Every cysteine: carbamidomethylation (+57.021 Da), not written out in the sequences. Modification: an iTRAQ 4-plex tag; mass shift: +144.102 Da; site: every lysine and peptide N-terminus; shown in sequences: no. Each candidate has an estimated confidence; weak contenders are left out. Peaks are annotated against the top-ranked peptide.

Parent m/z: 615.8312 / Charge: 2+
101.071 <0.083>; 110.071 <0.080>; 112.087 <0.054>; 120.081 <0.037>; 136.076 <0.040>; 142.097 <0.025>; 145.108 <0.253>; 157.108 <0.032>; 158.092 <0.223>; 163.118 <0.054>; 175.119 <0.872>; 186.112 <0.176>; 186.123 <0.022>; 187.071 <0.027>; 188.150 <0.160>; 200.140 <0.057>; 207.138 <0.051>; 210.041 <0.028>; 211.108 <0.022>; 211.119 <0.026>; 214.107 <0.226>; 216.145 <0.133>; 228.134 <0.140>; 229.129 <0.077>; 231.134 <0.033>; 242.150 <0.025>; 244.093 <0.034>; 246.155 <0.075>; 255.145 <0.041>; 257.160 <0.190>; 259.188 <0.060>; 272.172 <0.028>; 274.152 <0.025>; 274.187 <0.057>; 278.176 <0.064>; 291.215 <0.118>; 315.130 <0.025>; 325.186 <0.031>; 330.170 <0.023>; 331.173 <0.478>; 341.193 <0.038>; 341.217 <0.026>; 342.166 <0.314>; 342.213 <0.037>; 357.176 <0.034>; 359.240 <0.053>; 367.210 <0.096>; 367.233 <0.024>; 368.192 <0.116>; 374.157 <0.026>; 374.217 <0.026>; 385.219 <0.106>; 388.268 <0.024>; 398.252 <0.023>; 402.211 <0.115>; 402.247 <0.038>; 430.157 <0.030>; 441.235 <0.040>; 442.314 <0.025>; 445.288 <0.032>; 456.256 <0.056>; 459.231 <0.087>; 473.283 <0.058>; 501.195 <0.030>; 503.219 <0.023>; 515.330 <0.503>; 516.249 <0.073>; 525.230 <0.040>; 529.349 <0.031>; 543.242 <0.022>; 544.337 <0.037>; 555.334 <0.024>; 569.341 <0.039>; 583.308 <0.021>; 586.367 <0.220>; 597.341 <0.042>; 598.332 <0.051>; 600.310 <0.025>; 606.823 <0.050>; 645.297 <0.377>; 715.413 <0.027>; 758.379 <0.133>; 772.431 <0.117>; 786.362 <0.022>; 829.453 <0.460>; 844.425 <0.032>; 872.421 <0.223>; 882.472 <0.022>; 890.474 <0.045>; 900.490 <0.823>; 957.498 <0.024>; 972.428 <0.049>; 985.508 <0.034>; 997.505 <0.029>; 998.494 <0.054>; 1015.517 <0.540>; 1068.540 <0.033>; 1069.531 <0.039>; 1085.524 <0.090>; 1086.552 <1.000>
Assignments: 175.119 -> y1 +R; 246.155 -> y2 +A; 359.240 -> y3 +L; 473.283 -> y4 +N; 586.367 -> y5 +L; 715.413 -> y6 +E; 772.431 -> y7 +G; 829.453 -> y8 +G; 900.490 -> y9 +A; 1015.517 -> y10 +D; 216.145 -> b1 +A; 331.173 -> b2 +D; 402.211 -> b3 +A; 459.231 -> b4 +G; 516.249 -> b5 +G; 645.297 -> b6 +E; 758.379 -> b7 +L; 872.421 -> b8 +N; 985.508 -> b9 +L; 157.108 -> y1-H2O; 158.092 -> y1-NH3; 229.129 -> y2-NH3; 342.213 -> y3-NH3; 456.256 -> y4-NH3; 569.341 -> y5-NH3; 882.472 -> y9-H2O; 997.505 -> y10-H2O; 998.494 -> y10-NH3; 188.150 -> a1; 374.217 -> a3; 844.425 -> a8; 606.823 -> parent-H2O^2; 187.071 -> internal-DA; 200.140 -> internal-LN-CO; 228.134 -> internal-LN; 244.093 -> internal-DAG; 315.130 -> internal-AGGE; 341.217 -> internal-LNL; 357.176 -> internal-ELN; 112.087 -> R-NH3 immonium; 145.108 -> cleaved tag
Assignment: ADAGGELNLAR
Confidence in the match: 0.99
Modified residues: only the fixed ones
Share of listed intensity explained: 58%
Protein: Acyl-coenzyme A thioesterase 2, mitochondrial (Acot2, Q9QYR9)
Taxon: Mus musculus
Observed mass: 1229.648 Da
Residues whose order the peaks leave open: none

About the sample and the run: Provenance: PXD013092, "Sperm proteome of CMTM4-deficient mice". Species sampled: Mus musculus. Peptides were generated by digestion with trypsin. MS instrument: Q Exactive.